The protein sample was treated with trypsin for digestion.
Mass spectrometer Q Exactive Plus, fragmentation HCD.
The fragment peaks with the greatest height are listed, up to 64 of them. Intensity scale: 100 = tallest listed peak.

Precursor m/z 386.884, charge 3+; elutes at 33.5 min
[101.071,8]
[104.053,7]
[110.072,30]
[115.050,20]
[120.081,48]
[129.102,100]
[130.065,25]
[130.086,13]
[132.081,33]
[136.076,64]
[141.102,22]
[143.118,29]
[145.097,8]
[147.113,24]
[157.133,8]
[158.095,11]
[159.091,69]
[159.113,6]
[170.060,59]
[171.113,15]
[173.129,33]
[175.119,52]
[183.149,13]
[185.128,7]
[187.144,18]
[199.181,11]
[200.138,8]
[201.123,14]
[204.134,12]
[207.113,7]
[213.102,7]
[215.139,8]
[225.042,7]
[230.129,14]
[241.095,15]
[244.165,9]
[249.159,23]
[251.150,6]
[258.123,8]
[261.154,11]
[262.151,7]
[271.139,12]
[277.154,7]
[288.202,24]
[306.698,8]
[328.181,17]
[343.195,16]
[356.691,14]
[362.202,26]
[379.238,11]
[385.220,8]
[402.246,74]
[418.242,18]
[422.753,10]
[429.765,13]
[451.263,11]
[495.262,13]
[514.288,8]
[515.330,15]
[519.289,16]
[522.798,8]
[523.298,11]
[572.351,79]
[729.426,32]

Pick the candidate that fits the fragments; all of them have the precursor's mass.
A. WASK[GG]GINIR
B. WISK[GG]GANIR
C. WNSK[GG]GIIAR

Answer A: WASK[GG]GINIR.

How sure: very strong, 99%
Interpreted peaks: y1 (175.119); y2 (288.202); y3 (402.246); y4 (515.330); y5 (572.351); y7^2 (451.263); b2 (258.123); y1-NH3 (158.095); y3-NH3 (385.220); a2 (230.129); immonium W (159.091)